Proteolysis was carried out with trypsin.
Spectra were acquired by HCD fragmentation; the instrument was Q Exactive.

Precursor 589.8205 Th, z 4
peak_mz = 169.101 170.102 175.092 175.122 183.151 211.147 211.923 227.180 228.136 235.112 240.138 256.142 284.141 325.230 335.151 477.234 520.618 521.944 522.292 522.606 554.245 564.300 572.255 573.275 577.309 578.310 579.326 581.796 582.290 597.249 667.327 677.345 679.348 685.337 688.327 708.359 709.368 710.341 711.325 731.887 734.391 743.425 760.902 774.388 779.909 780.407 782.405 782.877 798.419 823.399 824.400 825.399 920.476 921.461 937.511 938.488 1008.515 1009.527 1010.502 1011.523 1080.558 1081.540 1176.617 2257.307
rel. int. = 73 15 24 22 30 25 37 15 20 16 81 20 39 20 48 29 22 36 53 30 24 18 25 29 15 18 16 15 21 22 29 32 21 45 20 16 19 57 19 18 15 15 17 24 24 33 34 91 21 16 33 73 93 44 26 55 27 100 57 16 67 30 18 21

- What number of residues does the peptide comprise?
  The peptide has 19 residues.

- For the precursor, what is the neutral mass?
  A neutral mass of 2355.253 Da follows from (m/z − 1.00728) × 4.

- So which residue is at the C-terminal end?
  Arginine, i.e. R.

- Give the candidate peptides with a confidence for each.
  EGTHFLIPWVQKPIIFDC(+57.02)R
Estimated confidence: 99%

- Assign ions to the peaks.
  175.122  y1
335.151  y2
554.245  b5-H2O
572.255  b5
581.796  b10-H2O^2+
597.249  y4
667.327  b6-H2O
685.337  b6
710.341  y5
779.909  y12^2+
780.407  b7-H2O
798.419  b7
823.399  y6
920.476  y7
1081.540  b9
1176.617  y9

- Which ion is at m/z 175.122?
  m/z 175.122 is labelled y1, which refers to the last residue (R), charge 1+.

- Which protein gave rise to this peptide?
  Prohibitin 1 (PHB1, P35232), residues 52 to 70.

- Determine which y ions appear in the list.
  y1, y2, y4, y5, y6, y7, y9 and y12.

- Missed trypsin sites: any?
  None were missed.